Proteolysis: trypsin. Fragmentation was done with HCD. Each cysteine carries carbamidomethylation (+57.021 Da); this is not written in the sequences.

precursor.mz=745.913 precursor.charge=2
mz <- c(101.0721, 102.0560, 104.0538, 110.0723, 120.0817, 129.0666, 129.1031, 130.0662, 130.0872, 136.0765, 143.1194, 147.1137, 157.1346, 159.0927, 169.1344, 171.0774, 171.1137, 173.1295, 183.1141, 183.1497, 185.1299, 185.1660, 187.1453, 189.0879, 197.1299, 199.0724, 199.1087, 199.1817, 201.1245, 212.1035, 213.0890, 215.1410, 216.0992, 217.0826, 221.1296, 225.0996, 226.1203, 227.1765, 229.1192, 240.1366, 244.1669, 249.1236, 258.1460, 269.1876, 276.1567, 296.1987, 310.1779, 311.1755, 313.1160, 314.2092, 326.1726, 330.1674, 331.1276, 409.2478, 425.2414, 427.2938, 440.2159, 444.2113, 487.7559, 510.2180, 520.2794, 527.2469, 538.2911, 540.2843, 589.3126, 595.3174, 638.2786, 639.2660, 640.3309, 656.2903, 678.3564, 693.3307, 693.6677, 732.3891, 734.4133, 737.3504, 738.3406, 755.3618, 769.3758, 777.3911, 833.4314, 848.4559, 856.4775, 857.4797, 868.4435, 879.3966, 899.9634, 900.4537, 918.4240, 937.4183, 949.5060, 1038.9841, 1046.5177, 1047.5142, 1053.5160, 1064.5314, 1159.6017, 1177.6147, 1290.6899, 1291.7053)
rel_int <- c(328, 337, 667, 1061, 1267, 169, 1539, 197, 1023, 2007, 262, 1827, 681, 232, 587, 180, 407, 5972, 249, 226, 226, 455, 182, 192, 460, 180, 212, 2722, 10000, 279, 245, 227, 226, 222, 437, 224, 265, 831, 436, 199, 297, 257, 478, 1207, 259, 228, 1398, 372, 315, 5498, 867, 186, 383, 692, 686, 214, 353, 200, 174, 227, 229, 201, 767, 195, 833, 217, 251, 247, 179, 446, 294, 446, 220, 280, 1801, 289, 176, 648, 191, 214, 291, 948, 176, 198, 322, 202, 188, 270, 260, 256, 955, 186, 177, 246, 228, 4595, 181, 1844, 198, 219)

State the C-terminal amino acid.
Lysine, K.

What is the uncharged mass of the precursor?
With 1.00728 as the proton mass, (m/z − 1.00728) × 2 = 1489.811 Da.

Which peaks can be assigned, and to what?
imm E (102.0560), y_1-H2O (129.1031), y_1-NH3 (130.0872), imm Y (136.0765), y_1 (147.1137), PV-CO internal (169.1344), a_2 (173.1295), b_2-H2O (183.1141), N[+0.9840]T-CO internal (189.0879), PV internal (197.1299), N[+0.9840]T-H2O internal (199.0724), LI-CO internal (199.1817), b_2 (201.1245), NP internal (212.1035), TN internal (216.0992), N[+0.9840]T internal (217.0826), LI internal (227.1765), IN[+0.9840] internal (229.1192), b_3-H2O (296.1987), y_2 (310.1779), NPV internal (311.1755), N[+0.9840]TN-H2O internal (313.1160), b_3 (314.2092), PVE internal (326.1726), IN[+0.9840]T internal (330.1674), N[+0.9840]TN internal (331.1276), y_3 (409.2478), PVEV internal (425.2414), b_4 (427.2938), NPVE internal (440.2159), IN[+0.9840]TN internal (444.2113), y_4-H2O (520.2794), y_4 (538.2911), y_10²⁺ (589.3126), y_6 (734.4133), y_7 (848.4559), y_8 (949.5060), y_9-H2O (1046.5177), y_9-NH3 (1047.5142), y_9 (1064.5314), y_10-H2O (1159.6017), y_10 (1177.6147), y_11 (1290.6899)

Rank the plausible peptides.
SLIIN[+0.9840]TNPVEVYK (very strong)